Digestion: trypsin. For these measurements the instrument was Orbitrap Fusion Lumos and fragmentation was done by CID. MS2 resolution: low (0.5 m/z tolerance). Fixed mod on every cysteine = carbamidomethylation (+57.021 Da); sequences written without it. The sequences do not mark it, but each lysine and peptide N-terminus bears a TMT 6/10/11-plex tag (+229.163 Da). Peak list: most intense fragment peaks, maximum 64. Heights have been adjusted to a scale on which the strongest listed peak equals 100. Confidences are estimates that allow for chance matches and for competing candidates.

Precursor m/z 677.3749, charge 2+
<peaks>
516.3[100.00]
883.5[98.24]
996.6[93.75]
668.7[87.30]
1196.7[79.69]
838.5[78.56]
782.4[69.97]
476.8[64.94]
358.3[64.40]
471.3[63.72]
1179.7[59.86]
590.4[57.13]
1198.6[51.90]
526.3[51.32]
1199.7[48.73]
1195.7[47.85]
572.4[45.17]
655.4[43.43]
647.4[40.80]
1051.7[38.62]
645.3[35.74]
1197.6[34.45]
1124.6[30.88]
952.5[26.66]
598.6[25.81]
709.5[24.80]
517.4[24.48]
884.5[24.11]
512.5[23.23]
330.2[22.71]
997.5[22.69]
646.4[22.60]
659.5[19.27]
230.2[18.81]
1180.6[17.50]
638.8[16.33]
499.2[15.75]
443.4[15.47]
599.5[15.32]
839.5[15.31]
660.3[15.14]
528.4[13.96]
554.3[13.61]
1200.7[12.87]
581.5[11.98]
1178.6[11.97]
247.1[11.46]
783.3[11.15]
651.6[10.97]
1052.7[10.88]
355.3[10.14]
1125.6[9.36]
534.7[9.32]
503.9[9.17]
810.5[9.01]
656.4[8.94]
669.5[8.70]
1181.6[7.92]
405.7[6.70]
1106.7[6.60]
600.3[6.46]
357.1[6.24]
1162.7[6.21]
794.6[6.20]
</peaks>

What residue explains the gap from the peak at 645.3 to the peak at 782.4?
The distance between the peaks is 137.1, which fits the residue mass of histidine (H), 137.1.

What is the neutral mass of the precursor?
Applying (m/z − 1.00728) × 2 yields 1352.735 Da.

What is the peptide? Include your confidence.
QLTHENVQR 99%

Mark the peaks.
516.3  y4
645.3  y5
782.4  y6
883.5  y7
996.6  y8
358.3  b1
471.3  b2
572.4  b3
709.5  b4
355.3  b4^2
838.5  b5
952.5  b6
476.8  b6^2
1051.7  b7
526.3  b7^2
1179.7  b8
590.4  b8^2
554.3  b3-18
1162.7  b8-17
330.2  a1
443.4  a2
810.5  a5
499.2  y4-17 or y8^2
668.7  prec-18^2
517.4  y4 iso1
783.3  y6 iso1
839.5  b5 iso1
884.5  y7 iso1
997.5  y8 iso1
1052.7  b7 iso1
1180.6  b8 iso1

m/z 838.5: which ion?
The signal at m/z 838.5 corresponds to b5, namely the first 5 residues (QLTHE), charge 1+.